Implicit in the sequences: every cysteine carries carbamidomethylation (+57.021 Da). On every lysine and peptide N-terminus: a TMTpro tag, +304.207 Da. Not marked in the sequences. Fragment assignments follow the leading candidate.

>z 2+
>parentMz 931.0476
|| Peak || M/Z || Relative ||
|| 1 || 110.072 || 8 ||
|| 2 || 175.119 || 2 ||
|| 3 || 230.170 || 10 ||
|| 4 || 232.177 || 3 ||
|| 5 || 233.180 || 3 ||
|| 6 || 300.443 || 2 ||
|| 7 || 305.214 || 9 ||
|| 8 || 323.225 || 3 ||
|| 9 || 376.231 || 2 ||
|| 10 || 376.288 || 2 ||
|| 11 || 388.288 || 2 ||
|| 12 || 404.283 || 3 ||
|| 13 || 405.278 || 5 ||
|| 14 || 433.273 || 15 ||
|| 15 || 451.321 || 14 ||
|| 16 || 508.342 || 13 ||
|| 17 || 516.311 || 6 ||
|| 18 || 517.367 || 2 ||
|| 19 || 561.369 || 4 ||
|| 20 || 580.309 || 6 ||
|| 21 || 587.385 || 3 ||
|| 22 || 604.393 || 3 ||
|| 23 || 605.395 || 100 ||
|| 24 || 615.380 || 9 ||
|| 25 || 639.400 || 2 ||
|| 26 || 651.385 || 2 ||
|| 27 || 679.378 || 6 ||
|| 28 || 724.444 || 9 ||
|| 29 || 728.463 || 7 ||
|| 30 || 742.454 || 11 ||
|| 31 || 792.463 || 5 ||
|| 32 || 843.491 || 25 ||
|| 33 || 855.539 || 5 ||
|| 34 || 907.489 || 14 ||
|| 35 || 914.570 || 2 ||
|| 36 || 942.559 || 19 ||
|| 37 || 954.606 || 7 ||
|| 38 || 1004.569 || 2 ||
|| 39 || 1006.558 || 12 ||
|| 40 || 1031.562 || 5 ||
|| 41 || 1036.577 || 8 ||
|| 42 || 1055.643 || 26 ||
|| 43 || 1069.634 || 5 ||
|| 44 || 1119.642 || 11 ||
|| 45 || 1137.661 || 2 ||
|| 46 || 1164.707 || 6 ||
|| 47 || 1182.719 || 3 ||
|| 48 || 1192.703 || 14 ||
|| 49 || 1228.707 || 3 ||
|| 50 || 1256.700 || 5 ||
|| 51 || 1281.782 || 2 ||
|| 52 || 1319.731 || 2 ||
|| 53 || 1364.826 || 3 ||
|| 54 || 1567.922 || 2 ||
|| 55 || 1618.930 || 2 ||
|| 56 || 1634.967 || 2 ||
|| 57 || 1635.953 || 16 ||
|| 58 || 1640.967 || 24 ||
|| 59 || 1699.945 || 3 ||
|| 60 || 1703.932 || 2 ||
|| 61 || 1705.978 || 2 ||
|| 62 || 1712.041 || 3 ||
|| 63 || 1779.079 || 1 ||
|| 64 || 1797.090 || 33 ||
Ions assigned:
y1 451.321
y2 508.342
y3 605.395
y4 742.454
y5 855.539
y6 954.606
y7 1069.634
y8 1182.719
y9 1281.782
b1 433.273
b2 580.309
b3 679.378
b4 792.463
b5 907.489
b6 1006.558
b7 1119.642
b8 1256.700
y3-H2O 587.385
y4-H2O 724.444
y8-H2O 1164.707
y10-CH4SO 1364.826
b2-CH4SO 516.311
b3-CH4SO 615.380
b4-CH4SO 728.463
b5-CH4SO 843.491
b6-CH4SO 942.559
b7-CH4SO 1055.643
b8-CH4SO 1192.703
a1 405.278
a3 651.385
a8 1228.707
Imm-H 110.072
tag ion 305.214
Possible identities:
1) QM[+15.9949]VIDVLHPGK - 99%
Share of listed intensity explained: 72%
Cleavages seen: 10 of 10
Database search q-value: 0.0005

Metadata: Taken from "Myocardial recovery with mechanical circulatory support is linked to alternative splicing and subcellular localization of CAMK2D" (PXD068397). The sample was sourced from Homo sapiens. The peptides result from digestion with trypsin. Data acquired on Q Exactive HF-X. Fragments with a clear isotope pattern were recalculated as singly charged ions.